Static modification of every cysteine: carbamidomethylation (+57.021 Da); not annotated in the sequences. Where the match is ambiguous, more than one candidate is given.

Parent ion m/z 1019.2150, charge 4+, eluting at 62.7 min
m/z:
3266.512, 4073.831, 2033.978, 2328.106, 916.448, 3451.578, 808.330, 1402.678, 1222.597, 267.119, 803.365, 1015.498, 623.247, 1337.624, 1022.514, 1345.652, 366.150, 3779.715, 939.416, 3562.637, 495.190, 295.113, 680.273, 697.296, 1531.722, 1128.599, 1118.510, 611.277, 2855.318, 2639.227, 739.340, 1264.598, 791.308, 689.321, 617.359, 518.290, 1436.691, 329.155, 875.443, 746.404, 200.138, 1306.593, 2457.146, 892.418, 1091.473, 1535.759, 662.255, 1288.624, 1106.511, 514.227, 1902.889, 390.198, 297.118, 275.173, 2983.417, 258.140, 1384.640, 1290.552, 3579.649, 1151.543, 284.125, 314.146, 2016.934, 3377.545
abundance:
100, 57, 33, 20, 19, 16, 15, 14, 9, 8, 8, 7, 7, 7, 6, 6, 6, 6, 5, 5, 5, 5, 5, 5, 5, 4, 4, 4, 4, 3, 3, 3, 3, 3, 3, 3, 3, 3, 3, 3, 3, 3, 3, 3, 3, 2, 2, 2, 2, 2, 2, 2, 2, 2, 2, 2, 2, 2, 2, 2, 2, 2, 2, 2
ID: MYAEQGQPADGAAQQAEPEAKHDDVVDAEFEEVKDQK
Estimated confidence: 99%
Also possible: none
Molecular formula: C172H261N47O66S | Theoretical neutral mass: 4072.8232 Da | Precursor mass error: +1.9 ppm | Share of listed intensity explained: 70% | Bonds covered: 25 of 36 | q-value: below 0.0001 | Protein match: Chaperone protein DnaK (dnaK, C3K275) | Location: 602-638 | Observed mass: 4072.831 Da | Residues the ladder does not order: M1-Y2, P8-D10, G11-A12, P18-K21, H22-D24, Q36-K37
Explained peaks: int(AK) at 200.138, y2-NH3 at 258.140, a2 at 267.119, y2 at 275.173, int(PAD) at 284.125, b2 at 295.113, int(QGQ) at 314.146, b3 at 366.150, y3 at 390.198, b4 at 495.190, y4 at 518.290, y5 at 617.359, b5 at 623.247, b6-H2O at 662.255, b6 at 680.273, y6 at 746.404, b7-NH3 at 791.308, b7 at 808.330, y7 at 875.443, y8 at 1022.514, y9 at 1151.543, y10 at 1222.597, y22++ at 1264.598, b13 at 1290.552, y11 at 1337.624, y12 at 1436.691, y13 at 1535.759, y16 at 1902.889, y20 at 2328.106, y21 at 2457.146, y23-NH3 at 2639.227, y25 at 2855.318, y27 at 2983.417, y30 at 3266.512, y31-NH3 at 3377.545, y32 at 3451.578, y33-NH3 at 3562.637, y33 at 3579.649, y35 at 3779.715, p at 4073.831

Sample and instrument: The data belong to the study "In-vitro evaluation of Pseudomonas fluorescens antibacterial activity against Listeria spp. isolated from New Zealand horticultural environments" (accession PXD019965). The analysed material came from Pseudomonas fluorescens. Cultures grown 24 h in BHI broth, pelleted; whole-cell lysates urea-denatured, cysteines alkylated with iodoacetamide, trypsin digested; nanoLC-MS/MS on TripleTOF 6600 with information-dependent acquisition, ProteinPilot search against UniProt P. fluorescens. Experimental condition: material: cells; medium: BHI broth; time: 24 h growth; extract: whole-cell lysate, tryptic digest. Digestion protease: trypsin. Spectrometer: TripleTOF 6600.